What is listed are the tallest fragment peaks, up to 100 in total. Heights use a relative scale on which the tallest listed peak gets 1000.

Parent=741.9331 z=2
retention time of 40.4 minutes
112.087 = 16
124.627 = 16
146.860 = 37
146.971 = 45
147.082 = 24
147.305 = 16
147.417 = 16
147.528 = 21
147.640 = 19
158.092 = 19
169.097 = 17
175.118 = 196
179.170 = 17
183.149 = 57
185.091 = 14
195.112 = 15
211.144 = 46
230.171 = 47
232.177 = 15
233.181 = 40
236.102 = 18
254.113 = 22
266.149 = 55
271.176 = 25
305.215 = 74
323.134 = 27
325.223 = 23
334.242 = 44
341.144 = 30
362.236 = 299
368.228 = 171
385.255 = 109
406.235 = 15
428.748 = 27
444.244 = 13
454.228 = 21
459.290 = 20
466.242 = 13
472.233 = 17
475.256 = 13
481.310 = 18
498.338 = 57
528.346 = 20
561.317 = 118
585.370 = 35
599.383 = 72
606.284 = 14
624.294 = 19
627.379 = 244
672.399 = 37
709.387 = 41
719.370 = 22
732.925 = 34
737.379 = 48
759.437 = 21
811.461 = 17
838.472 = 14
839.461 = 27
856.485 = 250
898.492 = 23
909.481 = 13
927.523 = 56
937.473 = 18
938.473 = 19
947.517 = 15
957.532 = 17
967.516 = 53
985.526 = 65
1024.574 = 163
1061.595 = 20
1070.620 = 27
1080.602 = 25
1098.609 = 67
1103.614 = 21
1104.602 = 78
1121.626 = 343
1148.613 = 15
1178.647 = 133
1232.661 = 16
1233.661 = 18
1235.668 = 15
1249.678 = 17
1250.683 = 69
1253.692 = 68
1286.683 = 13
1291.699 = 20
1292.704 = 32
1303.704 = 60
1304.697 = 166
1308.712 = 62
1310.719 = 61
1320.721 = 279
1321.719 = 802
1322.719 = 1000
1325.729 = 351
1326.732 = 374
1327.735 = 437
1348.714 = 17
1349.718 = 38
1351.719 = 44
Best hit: (+304.21)-GPPAPSSSLPIR
How sure: very high, 99%
PTMs: a TMTpro tag on the N-terminus
Monoisotopic mass: 1481.8527 Da
Backbone bonds with an ion: 10 of 11
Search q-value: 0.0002
Taxon: Homo sapiens
Peak labels:
175.118,y1
385.255,y3
498.338,y4
585.370,y5
672.399,y6
759.437,y7
856.485,y8
428.748,y8(2+)
927.523,y9
1024.574,y10
1121.626,y11
561.317,y11(2+)
362.236,b1
459.290,b2
627.379,b4
811.461,b6
898.492,b7
985.526,b8
1098.609,b9
158.092,y1-NH3
271.176,y2-NH3
368.228,y3-NH3
481.310,y4-NH3
838.472,y8-H2O
839.461,y8-NH3
1103.614,y11-H2O
1104.602,y11-NH3
967.516,b8-H2O
1080.602,b9-H2O
334.242,a1
528.346,a3
599.383,a4
957.532,a8
1070.620,a9
732.925,p-H2O(2+)
266.149,internal-PPA
112.087,imm(R-NH3)
305.215,cleaved tag

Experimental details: This one is from Homo sapiens. The sample: material: cells. The digestion used trypsin. Spectra were acquired by HCD fragmentation.